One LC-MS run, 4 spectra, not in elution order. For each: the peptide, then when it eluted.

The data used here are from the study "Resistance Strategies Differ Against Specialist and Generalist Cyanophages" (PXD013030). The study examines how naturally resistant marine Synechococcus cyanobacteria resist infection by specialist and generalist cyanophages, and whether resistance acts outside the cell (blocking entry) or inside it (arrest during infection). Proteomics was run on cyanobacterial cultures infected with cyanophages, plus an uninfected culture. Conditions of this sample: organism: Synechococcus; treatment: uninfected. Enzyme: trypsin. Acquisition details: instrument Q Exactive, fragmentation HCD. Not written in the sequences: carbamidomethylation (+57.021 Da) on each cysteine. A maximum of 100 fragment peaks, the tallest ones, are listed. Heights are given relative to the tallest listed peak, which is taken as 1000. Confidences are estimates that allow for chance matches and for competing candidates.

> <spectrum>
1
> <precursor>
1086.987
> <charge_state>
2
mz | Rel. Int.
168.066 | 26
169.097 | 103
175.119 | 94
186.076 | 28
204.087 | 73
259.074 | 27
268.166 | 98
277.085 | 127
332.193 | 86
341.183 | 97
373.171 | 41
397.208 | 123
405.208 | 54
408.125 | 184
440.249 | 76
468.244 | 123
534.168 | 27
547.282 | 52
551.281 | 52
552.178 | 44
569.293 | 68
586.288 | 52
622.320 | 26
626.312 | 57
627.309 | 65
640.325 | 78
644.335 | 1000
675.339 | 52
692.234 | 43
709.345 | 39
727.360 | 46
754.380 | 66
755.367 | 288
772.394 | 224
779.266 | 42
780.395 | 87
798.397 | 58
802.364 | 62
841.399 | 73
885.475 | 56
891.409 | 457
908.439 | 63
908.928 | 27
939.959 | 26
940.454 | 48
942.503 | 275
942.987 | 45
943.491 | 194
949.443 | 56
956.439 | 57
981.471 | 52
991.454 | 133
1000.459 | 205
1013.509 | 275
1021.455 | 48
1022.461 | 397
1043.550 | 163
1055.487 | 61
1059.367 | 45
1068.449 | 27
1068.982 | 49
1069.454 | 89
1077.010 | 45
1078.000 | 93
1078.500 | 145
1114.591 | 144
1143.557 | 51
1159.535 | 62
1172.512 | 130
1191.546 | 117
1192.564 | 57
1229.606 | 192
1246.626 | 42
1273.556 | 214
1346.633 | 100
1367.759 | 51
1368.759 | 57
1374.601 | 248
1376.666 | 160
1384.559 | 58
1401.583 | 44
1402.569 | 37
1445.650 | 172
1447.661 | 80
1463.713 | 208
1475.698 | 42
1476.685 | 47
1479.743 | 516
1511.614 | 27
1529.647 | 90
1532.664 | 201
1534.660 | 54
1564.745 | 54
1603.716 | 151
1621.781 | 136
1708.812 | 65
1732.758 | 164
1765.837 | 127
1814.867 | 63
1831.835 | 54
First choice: M[+15.9949]EMGSGTSFDATGIQPSQNAK (fairly confident, 85%)
Fragment annotation: 644.335: y(6), 755.367: y(7)-17, 942.503: y(9), 772.394: y(7), 1463.713: y(14), 1229.606: y(12), 408.125: b(3), 1043.550: y(10), 1376.666: y(13), 1114.591: y(11), 1621.781: y(16), 277.085: b(2), 1765.837: y(18), 1529.647: b(15), 332.193: y(3), 754.380: y(7)-18, 627.309: y(6)-17, 1708.812: y(17), 885.475: y(8), 1564.745: y(15), 547.282: y(5), 1059.367: b(10), 552.178: b(5), 1401.583: b(14), 692.234: b(7)-18, 779.266: b(8)-18, 1511.614: b(15)-18, 534.168: b(5)-18, 259.074: b(2)-18
RT: 114.2 min

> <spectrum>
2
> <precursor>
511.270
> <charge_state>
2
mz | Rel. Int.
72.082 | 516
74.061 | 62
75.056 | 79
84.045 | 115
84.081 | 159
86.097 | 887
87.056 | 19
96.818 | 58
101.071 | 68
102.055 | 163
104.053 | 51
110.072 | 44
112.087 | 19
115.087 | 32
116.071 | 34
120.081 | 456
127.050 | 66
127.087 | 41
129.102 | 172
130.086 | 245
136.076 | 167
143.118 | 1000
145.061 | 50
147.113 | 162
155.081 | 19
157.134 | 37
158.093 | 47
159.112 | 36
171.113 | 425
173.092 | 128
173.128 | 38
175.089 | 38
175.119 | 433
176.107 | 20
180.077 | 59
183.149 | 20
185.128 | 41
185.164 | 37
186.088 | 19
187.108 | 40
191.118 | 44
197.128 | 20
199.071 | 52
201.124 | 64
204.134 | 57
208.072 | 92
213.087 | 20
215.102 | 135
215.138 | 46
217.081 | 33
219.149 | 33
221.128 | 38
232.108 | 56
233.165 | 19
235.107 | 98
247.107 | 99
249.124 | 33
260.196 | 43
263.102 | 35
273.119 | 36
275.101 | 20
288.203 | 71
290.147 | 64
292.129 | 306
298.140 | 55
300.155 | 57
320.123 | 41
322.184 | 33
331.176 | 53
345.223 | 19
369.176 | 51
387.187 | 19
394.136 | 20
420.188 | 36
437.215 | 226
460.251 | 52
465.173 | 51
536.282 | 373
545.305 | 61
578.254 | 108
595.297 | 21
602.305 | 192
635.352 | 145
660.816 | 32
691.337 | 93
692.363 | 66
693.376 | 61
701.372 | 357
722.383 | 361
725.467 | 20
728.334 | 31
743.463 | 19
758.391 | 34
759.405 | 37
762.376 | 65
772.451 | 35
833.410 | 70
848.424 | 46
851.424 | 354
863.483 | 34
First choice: GIQ[+0.9840]SVVFDR (confident, 99%)
Fragment annotation: 143.118: a(2), 86.097: imm. L/I, 72.082: imm. V, 120.081: imm. F, 175.119: y(1), 171.113: b(2), 536.282: y(4), 722.383: y(6), 851.424: y(7), 437.215: y(3), 635.352: y(5), 235.107: int FD-28, 833.410: y(7)-18, 290.147: y(2), 300.155: b(3), 199.071: int Q[+0.9840]S-18, 369.176: b(4)-18, 158.093: y(1)-17, 187.108: int SV, 420.188: y(3)-17, 159.112: int SV-28, 273.119: y(2)-17, 263.102: int FD, 217.081: int Q[+0.9840]S, 387.187: b(4), 112.087: imm. R-17
RT: 137.1 min

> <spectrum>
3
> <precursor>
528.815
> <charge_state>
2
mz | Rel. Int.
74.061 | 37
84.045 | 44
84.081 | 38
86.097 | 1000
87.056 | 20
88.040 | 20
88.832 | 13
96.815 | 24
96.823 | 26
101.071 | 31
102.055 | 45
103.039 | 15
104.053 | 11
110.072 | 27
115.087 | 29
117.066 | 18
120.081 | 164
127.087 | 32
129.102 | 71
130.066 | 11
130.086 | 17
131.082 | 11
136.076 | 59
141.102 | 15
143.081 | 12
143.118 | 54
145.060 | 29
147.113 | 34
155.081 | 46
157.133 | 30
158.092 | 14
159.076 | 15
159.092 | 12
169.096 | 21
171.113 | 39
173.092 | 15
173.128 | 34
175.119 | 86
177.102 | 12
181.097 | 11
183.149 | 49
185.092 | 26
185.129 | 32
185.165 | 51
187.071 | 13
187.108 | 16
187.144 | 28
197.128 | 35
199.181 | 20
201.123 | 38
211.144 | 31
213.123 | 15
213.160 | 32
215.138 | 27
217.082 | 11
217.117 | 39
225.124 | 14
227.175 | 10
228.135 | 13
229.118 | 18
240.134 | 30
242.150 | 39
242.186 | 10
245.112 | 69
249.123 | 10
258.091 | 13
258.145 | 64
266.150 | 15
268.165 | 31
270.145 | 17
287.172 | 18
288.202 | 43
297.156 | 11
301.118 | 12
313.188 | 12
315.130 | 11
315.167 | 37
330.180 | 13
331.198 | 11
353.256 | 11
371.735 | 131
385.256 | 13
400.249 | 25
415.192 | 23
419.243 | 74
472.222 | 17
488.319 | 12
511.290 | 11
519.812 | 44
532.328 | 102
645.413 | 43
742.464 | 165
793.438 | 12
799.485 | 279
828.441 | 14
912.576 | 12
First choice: SGLGPLLMIR (confident, 99%)
Fragment annotation: 86.097: imm. L/I, 799.485: y(7), 742.464: y(6), 371.735: y(6)^2, 532.328: y(4), 175.119: y(1), 419.243: y(3), 258.145: b(3), 143.118: int GL-28, 183.149: int PL-28, 155.081: int GP, 519.812: prec-18^2, 288.202: y(2), 645.413: y(5), 171.113: int GL, 315.167: b(4), 127.087: int GP-28, 211.144: int PL, 268.165: int LGP, 240.134: b(3)-18, 145.060: b(2), 400.249: y(7)^2, 199.181: int LL-28, 117.066: a(2), 287.172: a(4), 158.092: y(1)-17, 228.135: int GLG, 912.576: y(8), 297.156: b(4)-18, 104.053: imm. M, 227.175: int LL
RT: 181.9 min

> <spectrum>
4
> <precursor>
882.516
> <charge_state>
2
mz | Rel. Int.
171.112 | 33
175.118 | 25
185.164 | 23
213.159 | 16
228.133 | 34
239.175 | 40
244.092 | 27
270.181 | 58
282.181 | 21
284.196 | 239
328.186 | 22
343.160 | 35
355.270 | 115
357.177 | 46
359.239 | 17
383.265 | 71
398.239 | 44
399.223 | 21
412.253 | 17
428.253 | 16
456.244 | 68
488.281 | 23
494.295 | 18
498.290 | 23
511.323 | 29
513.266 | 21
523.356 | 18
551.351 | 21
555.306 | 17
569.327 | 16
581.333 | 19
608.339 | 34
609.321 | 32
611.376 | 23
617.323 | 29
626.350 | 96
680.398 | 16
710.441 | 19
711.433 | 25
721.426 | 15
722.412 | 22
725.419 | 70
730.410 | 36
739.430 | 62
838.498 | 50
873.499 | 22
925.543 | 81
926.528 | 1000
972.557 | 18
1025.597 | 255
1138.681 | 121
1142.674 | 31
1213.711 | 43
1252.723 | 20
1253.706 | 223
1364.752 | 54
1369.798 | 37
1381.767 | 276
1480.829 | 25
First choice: IGLVQDLVPVLEQ[+0.9840]IAR (confident, 99%)
Fragment annotation: 926.528: y(8), 1381.767: y(12), 1025.597: y(9), 284.196: b(3), 1253.706: y(11), 1138.681: y(10), 355.270: a(4), 626.350: b(6), 383.265: b(4), 456.244: int LVQD, 739.430: b(7), 270.181: int GLV, 838.498: b(8), 357.177: int QDL, 398.239: int GLVQ, 730.410: y(6), 343.160: int VQD, 608.339: b(6)-18, 228.133: int VQ, 171.112: b(2), 609.321: b(6)-17, 511.323: b(5), 617.323: y(5), 244.092: int QD, 175.118: y(1), 1480.829: y(13), 711.433: a(7), 488.281: y(4), 185.164: int LV-28, 722.412: b(7)-17, 328.186: int DLV, 494.295: b(5)-17, 359.239: y(3), 213.159: int LV, 721.426: b(7)-18
RT: 228.3 min